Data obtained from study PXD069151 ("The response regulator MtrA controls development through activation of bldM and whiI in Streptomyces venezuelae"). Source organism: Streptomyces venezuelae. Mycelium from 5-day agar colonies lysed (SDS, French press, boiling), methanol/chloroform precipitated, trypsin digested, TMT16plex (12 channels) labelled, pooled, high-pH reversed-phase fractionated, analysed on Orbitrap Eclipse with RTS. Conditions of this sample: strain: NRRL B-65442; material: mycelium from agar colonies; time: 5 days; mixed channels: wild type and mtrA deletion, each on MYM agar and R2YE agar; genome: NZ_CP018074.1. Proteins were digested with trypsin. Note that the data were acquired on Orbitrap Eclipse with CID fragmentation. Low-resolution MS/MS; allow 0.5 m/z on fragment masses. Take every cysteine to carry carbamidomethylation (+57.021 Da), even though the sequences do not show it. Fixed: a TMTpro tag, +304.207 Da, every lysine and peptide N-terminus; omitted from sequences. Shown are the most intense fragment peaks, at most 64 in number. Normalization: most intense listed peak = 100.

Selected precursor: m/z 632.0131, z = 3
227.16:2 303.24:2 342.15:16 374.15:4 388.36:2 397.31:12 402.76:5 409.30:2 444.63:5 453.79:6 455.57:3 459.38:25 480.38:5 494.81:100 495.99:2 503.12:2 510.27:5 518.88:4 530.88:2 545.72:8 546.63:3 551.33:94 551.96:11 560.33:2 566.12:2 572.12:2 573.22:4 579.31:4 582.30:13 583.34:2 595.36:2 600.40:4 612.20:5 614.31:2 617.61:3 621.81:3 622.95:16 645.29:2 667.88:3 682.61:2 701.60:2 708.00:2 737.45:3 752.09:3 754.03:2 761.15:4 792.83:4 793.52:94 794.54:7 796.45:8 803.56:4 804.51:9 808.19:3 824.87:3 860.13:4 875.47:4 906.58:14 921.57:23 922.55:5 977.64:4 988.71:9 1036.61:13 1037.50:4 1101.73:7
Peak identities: 480.38 is y4, 595.36 is y5 +D, 793.52 is y7 +PT, 397.31 is y7++, 906.58 is y8 +L, 453.79 is y8++, 977.64 is y9 +A, 545.72 is y10++ +L, 804.51 is b5, 459.38 is b6++ +L, 988.71 is b7 +A, 494.81 is b7++, 1101.73 is b8 +L, 551.33 is b8++, 708.00 is b11++ +PTD, 794.54 is y7 isotope
Possible peptides:
* ALDEALALPTDFSAR | probable, 90%
Molecular formula: C78[13C]7H137N19[15N]2O27; Precursor error: +0.3 ppm; Bond coverage: 6 of 14; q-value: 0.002; Precursor neutral mass: 1893.017 Da; Stretches of unproven order: A1-A5, P9-T10, F12-R15